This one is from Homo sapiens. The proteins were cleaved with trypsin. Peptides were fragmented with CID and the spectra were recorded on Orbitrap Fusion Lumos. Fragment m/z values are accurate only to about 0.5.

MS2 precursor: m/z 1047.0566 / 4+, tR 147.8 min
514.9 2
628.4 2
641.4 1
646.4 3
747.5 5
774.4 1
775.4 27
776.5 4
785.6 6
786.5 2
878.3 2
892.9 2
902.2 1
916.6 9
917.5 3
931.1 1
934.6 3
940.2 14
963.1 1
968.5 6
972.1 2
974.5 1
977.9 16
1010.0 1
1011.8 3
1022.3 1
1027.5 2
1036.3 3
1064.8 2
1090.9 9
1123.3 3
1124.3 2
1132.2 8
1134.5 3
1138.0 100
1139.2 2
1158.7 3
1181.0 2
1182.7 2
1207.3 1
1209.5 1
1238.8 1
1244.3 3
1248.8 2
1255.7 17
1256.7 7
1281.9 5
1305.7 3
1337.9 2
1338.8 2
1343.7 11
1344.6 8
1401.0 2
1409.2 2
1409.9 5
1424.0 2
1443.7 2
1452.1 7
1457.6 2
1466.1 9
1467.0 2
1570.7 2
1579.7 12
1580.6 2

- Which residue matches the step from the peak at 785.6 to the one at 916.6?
  The gap amounts to 131.0; the matching residue is methionine (M) at residue mass 131.0.

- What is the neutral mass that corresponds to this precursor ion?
  4184.197 Da [(m/z − 1.00728) × 4].

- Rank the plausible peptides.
  (+229.16)-NSSQEPRPTLSNTIQRPQLGPTANLPLEMGSGQLAPR
Confidence in the match: 0.99

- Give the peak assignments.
  y8 = 785.6 | y9 = 916.6 | y11 = 1158.7 | y12 = 1255.7 | y30(2+) = 1579.7 | y32(3+) = 1138.0 | b4 = 646.4 | b5 = 775.4 | b7(2+) = 514.9 | b24(2+) = 1409.2 | b24(3+) = 940.2 | b25(2+) = 1466.1 | b25(3+) = 977.9 | b28(3+) = 1090.9 | a5 = 747.5 | b23-18(2+) or b23-17(2+) = 1343.7 | b5 iso1 = 776.5 | y8 iso1 = 786.5 | y9 iso1 = 917.5 | y12 iso1 = 1256.7

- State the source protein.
  Aryl hydrocarbon receptor nuclear translocator (ARNT, P27540), residues 466 to 502.